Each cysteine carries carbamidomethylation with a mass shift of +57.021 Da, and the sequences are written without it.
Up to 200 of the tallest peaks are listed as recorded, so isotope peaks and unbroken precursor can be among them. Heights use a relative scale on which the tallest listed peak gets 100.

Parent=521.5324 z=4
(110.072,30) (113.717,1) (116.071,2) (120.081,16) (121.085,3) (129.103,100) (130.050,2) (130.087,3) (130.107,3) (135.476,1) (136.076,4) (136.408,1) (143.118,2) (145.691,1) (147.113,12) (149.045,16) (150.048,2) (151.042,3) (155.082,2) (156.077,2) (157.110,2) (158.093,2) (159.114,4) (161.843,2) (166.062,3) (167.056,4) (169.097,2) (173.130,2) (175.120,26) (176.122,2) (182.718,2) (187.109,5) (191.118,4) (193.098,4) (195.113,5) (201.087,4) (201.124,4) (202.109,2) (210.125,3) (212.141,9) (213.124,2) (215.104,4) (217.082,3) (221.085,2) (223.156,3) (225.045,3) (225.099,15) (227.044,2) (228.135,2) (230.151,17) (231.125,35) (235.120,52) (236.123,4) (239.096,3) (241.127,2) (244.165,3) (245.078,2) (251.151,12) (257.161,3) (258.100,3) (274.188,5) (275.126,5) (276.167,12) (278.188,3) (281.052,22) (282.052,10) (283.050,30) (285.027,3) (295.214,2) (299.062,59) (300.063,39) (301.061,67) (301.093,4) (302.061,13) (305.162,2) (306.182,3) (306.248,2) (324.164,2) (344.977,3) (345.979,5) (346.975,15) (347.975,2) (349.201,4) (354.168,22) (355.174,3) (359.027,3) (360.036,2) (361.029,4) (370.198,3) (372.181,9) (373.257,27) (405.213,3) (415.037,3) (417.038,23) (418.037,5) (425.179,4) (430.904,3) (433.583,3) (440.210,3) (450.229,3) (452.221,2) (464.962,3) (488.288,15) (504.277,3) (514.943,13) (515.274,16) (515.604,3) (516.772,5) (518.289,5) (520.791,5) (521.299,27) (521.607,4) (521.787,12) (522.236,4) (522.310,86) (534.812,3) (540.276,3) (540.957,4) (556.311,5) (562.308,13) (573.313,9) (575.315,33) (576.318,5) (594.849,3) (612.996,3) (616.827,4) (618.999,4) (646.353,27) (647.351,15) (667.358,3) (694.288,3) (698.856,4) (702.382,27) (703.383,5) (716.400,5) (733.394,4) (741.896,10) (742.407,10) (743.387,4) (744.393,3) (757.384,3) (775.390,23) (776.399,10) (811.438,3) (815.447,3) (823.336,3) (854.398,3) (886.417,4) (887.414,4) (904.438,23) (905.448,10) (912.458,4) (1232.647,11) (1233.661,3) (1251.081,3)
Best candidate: TKHPHHLSLKEEASDVVR (confidence 99%)
Molecular formula: C90H147N29O28; Bonds covered: 13 of 17; Species: Homo sapiens; Observed mass: 2082.100 Da
Assignments: y5 575.315, imm. H 110.072, y6 646.353, y3 373.257, y1 175.120, y7 775.390, y8 904.438, b2 230.151, y4 488.288, y6 isotope 647.351, y11 1232.647, y8 isotope 905.448, y13 2+ 741.896, y7 isotope 776.399, b2-H2O 212.141, y10 2+ 573.313, int HPH 372.181, y5 isotope 576.318, y9 2+ 516.772, y2 274.188, y8-H2O 886.417, y8-H2O isotope 887.414, y11 2+ 616.827, y13-NH3 2+ 733.394, b3-H2O 349.201, y7-H2O 757.384, y2-NH3 257.161, y1 isotope 176.122, b2-NH3 213.124, y1-NH3 158.093, y1-H2O 157.110

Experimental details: This one is from Homo sapiens. Peptides were produced with trypsin as the protease. Fragmentation | HCD.